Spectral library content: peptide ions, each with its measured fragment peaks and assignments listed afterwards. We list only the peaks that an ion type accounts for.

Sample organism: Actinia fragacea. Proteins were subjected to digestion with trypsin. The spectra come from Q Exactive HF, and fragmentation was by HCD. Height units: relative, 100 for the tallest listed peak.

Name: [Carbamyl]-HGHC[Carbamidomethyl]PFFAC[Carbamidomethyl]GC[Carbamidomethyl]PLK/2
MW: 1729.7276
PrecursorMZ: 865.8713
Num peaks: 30
110.072 35 imm(H)
129.103 21 y1-H2O
130.087 7 y1-NH3
133.043 7 imm(C(cam))
147.113 27 y1
153.077 8 a1
181.072 9 b1
183.149 13 int(PL-CO)
195.088 29 int(GH)
211.144 6 int(PL)
232.075 7 int(AC[Carbamidomethyl])
238.094 12 b2
298.097 18 int(HC[Carbamidomethyl])
355.119 17 int(GHC[Carbamidomethyl])
357.250 34 y3
375.152 14 b3
535.182 10 b4
574.303 12 y5
678.795 6 y11 2+
734.334 15 y6
747.325 11 y12 2+
775.840 13 y13 2+
776.337 15 y13 2+ 13C
805.371 18 y7
857.357 17 precursor-NH3 2+
952.434 14 y8
1099.510 10 y9
1196.559 100 y10
1356.592 26 y11
1550.672 6 y13
Confidence: very likely, 85%

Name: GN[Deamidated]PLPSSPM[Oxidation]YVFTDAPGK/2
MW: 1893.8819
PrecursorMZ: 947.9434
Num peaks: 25
129.102 10 y1-H2O
147.112 10 y1
183.149 39 int(PL-CO)
204.134 11 y2
211.143 19 int(PL)
245.094 9 int(PM[Oxidation])
254.112 14 int(PSS-H2O)
270.107 100 b3
272.123 14 int(PSS)
301.186 52 y3
355.196 32 y4-NH3
372.222 27 y4
383.191 19 b4
507.224 10 int(PM[Oxidation]YV)
588.292 12 y6
621.294 22 y11 2+
654.305 11 b7
724.853 11 y14-CH4SO 2+
735.360 37 y7
756.851 66 y14 2+
834.431 19 y8
1177.577 21 y11-CH4SO
1241.581 26 y11
1448.691 33 y14-CH4SO
1512.697 58 y14
Confidence: very likely, 85%
Close rivals: GN[Deamidated]PLPSSP[Oxidation]MYVFTDAPGK (long shot, 10%)